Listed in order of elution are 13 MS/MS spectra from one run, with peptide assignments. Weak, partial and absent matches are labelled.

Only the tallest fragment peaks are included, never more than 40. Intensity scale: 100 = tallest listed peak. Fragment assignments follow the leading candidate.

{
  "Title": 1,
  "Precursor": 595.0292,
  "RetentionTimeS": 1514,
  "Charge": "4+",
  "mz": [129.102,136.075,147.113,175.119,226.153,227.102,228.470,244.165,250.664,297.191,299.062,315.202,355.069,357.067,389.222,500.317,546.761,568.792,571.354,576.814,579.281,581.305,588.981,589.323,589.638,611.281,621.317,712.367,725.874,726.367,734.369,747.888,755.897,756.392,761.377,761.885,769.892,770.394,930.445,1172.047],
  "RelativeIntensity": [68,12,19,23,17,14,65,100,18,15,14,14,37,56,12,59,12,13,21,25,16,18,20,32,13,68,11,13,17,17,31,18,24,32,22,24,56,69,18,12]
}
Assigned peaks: 147.113 y1 +K | 500.317 y5 | 250.664 y5^2 | 571.354 y6 +A | 930.445 y9 +DDE | 389.222 b3 +M[Oxidation]KL | 546.761 b10^2 | 611.281 b11^2 +E | 129.102 y1-18 | 315.202 y3-17 | 734.369 b6-18 | 297.191 internal-PAK
Possible peptides:
1. M[Oxidation]KLPEHPEGGEPEDDEAPAKGK: 90%
Intensity explained: 31%; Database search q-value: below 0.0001; Precursor neutral mass: 2376.088 Da

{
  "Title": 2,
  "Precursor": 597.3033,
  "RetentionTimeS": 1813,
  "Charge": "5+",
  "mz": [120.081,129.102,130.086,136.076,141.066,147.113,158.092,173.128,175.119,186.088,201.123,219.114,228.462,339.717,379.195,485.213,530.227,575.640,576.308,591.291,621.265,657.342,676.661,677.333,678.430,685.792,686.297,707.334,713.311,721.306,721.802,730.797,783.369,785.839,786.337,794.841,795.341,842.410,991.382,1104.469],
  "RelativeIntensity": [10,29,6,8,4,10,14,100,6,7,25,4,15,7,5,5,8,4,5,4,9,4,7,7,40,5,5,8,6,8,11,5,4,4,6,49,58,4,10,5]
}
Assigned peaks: 175.119 y1 +R | 678.430 y6 | 339.717 y6^2 | 186.088 b2 +NA | 842.410 b9 | 158.092 a2
Possible peptides:
1. NASSRPASAISGQNNNHSGNKPDPPPVLR: 60%
Precursor neutral mass: 2981.480 Da

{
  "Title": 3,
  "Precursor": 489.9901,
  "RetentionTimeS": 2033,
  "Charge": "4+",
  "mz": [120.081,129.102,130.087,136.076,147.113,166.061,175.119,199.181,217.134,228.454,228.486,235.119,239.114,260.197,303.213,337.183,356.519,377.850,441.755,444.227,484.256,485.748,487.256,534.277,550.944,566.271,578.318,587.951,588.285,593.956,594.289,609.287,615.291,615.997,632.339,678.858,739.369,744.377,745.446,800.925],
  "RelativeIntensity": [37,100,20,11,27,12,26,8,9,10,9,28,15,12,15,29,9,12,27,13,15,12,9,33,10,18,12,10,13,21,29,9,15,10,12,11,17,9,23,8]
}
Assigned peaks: 175.119 y1 +R | 337.183 y5^2 | 444.227 y7^2 +VD | 566.271 y9^2 +PM[Oxidation] | 377.850 y9^3 | 615.291 y16^3 | 739.369 b7
Possible peptides:
1. IERPGEGSPM[Oxidation]VDNPMRR: 90%
Intensity explained: 18%; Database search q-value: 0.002; Precursor neutral mass: 1955.931 Da

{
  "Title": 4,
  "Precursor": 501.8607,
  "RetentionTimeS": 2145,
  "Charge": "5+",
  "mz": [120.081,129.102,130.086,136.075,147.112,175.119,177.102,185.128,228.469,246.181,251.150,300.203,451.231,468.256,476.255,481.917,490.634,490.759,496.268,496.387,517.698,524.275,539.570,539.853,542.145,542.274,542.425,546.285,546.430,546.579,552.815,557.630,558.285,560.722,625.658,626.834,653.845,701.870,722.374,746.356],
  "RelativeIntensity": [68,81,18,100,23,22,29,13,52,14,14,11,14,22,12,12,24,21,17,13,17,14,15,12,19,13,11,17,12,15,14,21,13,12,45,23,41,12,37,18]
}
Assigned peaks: 175.119 y1 +R | 552.815 y9^2 | 653.845 y11^2 +SD | 722.374 y12^2 +H | 481.917 y12^3 | 557.630 y14^3 +NL | 625.658 y16^3 +GF | 468.256 b5 | 451.231 b5-17 | 251.150 internal-LH | 120.081 immonium F | 136.075 immonium Y
Possible peptides:
1. KGPQGYGFNLHSDKSRPGQYIR: 90%
Intensity explained: 43%; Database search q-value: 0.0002; Precursor neutral mass: 2504.267 Da

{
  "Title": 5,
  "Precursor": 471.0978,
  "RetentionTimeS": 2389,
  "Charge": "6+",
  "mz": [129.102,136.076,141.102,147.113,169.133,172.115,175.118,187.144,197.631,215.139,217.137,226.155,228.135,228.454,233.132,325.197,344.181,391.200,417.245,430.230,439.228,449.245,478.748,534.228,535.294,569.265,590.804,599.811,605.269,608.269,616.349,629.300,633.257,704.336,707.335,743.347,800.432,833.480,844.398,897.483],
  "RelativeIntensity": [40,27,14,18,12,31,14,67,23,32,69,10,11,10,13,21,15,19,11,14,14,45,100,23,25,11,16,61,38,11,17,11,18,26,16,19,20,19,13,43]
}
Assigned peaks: 175.118 y1 +R | 325.197 b3 +ARP | 616.349 b6 +PPP
Possible peptides:
1. ARPPPPSTLLRPHNPPGPVPM[Oxidation]APRPR: 60%
Precursor neutral mass: 2820.543 Da

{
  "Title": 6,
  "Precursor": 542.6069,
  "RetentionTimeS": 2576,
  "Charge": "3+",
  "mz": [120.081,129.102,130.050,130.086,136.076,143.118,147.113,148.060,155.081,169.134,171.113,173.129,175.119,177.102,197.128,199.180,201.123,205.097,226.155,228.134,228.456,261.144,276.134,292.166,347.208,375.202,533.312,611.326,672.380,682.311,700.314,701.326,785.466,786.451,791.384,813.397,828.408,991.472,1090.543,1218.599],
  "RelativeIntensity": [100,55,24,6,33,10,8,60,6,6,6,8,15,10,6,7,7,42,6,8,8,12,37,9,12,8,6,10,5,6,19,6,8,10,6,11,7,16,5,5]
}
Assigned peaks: 148.060 y1 +E | 261.144 y2 +L | 205.097 b2 +FG | 276.134 b3 +A | 375.202 b4 +V | 130.050 y1-18 | 177.102 a2 | 347.208 a4 | 143.118 internal-AV-28 | 171.113 internal-AV | 226.155 internal-KP | 228.134 internal-GAV | 292.166 internal-YK | 700.314 internal-PKEDTE | 120.081 immonium F | 136.076 immonium Y
Possible peptides:
1. FGAVYKPKEDTELE: 90%
Intensity explained: 63%; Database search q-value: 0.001; Precursor neutral mass: 1624.799 Da

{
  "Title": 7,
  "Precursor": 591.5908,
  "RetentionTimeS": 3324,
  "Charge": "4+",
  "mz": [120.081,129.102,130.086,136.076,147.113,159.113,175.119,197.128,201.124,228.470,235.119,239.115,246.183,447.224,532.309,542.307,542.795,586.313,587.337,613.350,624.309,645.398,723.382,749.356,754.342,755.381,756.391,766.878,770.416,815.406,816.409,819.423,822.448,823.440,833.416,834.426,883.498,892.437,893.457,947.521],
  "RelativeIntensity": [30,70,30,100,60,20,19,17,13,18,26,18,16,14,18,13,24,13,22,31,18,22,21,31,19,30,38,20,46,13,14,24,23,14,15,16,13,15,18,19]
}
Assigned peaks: 147.113 y1 +K | 246.183 y2 +V | 613.350 b11^2 | 129.102 y1-18 | 130.086 y1-17 | 624.309 b5-17 | 723.382 b6-17 | 822.448 b7-17 | 587.337 prec-17^4
Possible peptides:
1. QLENRVVLSVSSGGQHTVLLVK: 60%
Precursor neutral mass: 2362.334 Da

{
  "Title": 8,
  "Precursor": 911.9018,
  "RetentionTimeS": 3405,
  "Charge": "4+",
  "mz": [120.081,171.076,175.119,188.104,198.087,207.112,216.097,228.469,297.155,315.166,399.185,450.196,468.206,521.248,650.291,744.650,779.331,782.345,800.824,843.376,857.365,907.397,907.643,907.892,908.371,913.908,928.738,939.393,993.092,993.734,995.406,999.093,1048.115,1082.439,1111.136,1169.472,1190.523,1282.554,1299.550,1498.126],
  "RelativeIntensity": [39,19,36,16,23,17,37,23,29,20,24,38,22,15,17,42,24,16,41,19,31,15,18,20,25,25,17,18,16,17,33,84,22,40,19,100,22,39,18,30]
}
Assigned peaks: 175.119 y1 +R | 521.248 y4 +CKD | 650.291 y5 +E | 779.331 y6 +E | 908.371 y7 +E | 995.406 y8 +S | 1082.439 y9 +S | 1169.472 y10 +S | 1282.554 y11 +L | 939.393 y16^2 | 1048.115 y27^3 | 216.097 b2 +QS | 315.166 b3 +V | 999.093 b27^3 | 198.087 b2-18 | 297.155 b3-18 | 399.185 b4-17 | 188.104 a2 | 907.397 prec-18^4 | 907.643 prec-17^4 | 120.081 immonium F | 907.892 prec-17^4 iso1
Possible peptides:
1. QSVTSFPDADAFHHQVHDDDLLSSSEEECKDR: 90%
Intensity explained: 62%; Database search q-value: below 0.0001; Precursor neutral mass: 3643.578 Da

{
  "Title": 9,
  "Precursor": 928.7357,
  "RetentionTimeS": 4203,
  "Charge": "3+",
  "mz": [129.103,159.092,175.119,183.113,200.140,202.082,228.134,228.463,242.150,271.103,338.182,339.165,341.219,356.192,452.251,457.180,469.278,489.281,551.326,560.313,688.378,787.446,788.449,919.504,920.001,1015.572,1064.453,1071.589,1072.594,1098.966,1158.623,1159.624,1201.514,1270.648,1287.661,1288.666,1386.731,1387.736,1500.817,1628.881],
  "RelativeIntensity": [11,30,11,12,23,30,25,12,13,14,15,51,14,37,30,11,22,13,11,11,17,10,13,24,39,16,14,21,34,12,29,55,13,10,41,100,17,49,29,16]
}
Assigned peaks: 1064.453 y9 | 1201.514 y10 +H | 1098.966 y20^2 | 202.082 b2 +NS | 129.103 y1-18 | 271.103 b3-18 | 457.180 b4-18 | 159.092 immonium W
Possible peptides:
1. NSSWLSEGTGGFSSWHMNNSNGNWK: 60%
Precursor neutral mass: 2783.185 Da

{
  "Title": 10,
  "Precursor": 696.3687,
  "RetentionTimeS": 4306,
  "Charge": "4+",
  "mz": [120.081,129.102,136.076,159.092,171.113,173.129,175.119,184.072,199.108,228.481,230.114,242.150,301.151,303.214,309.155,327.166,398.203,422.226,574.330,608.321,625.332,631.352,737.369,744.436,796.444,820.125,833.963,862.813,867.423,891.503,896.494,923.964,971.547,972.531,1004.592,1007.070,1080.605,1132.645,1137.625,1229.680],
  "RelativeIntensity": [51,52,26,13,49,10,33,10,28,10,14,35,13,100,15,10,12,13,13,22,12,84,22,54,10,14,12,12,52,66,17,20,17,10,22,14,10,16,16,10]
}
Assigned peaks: 422.226 y4 | 608.321 y6 +SV | 737.369 y7 +E | 129.102 y1-18 | 159.092 y3-18^2
Possible peptides:
1. NNPVHLITEEDLKQISTLESVSTSK: 60%
Precursor neutral mass: 2781.446 Da

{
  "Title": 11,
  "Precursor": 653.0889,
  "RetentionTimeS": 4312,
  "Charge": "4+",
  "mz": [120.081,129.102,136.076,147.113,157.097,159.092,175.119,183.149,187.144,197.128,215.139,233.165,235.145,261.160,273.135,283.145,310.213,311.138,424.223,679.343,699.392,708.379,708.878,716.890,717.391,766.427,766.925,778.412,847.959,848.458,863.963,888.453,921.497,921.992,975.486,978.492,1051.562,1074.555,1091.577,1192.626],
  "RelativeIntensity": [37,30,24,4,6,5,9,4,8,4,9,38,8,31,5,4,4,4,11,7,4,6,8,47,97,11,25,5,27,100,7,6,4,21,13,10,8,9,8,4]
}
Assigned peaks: 147.113 y1 +K | 888.453 y8 | 975.486 y9 +S | 1074.555 y10 +V | 699.392 y13^2 +PLI | 863.963 y16^2 +PTM | 157.097 b2 +GV | 129.102 a2 | 120.081 immonium F | 159.092 immonium W
Possible peptides:
1. GVNWAAFHPTMPLIVSGADDRQVK: 90%
Intensity explained: 18%; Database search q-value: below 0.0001; Precursor neutral mass: 2608.326 Da

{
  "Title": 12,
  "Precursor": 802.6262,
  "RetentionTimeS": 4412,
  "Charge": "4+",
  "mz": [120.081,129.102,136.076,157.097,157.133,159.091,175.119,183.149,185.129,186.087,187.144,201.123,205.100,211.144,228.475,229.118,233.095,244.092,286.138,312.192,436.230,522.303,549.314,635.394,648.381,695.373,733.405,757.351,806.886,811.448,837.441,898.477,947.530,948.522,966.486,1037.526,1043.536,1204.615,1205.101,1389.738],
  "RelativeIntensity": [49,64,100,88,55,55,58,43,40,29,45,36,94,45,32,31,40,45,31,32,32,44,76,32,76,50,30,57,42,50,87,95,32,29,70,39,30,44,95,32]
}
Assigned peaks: 175.119 y1 +R | 522.303 y4 +FSI | 837.441 y7 +SDI | 966.486 y8 +E | 1037.526 y9 +A | 1043.536 b9 | 757.351 b13^2 | 806.886 b14^2 +V | 312.192 b6-17^2 | 286.138 internal-EVG | 120.081 immonium F | 136.076 immonium Y
Possible peptides:
1. KALVLDCHYPEDEVGQEDEAESDIFSIR: 90%
Intensity explained: 31%; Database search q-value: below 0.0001; Precursor neutral mass: 3206.476 Da

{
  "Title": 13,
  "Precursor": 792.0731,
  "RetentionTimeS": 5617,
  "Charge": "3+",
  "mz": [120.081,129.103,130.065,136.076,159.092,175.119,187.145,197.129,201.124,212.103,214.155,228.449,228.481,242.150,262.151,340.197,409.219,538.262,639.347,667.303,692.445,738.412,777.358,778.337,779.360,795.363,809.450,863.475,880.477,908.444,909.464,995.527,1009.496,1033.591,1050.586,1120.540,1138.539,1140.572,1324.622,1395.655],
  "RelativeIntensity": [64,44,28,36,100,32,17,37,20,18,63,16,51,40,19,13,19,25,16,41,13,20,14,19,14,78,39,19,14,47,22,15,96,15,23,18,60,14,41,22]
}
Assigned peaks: 175.119 y1 +R | 262.151 y2 +S | 409.219 y3 +F | 538.262 y4 +E | 667.303 y5 +E | 795.363 y6 +Q | 908.444 y7 +L | 1009.496 y8 +T | 1138.539 y9 +E | 1324.622 y10 +W | 1395.655 y11 +A | 242.150 b2 +QL | 1050.586 b10 | 777.358 y6-18 | 778.337 y6-17 | 214.155 a2 | 212.103 internal-PN | 340.197 internal-PNK | 639.347 internal-PNKAVE | 120.081 immonium F | 159.092 immonium W
Possible peptides:
1. QLPNKAVEVAWETLQEEFSR: 99%
Intensity explained: 65%; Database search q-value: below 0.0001; Precursor neutral mass: 2373.197 Da

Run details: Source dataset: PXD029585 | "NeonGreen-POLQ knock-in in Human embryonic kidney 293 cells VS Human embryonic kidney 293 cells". The sample was prepared from Homo sapiens. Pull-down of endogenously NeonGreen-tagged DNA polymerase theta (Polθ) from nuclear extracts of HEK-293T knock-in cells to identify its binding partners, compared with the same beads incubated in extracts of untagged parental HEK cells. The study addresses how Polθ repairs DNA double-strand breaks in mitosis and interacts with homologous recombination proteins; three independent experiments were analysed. Recorded for this sample: strain: HEK-293T; material: nuclear extract; extract: mNeonGreen-Trap immunoprecipitation. Proteins were subjected to digestion with trypsin. Acquisition details: instrument Orbitrap Exploris 480, fragmentation HCD.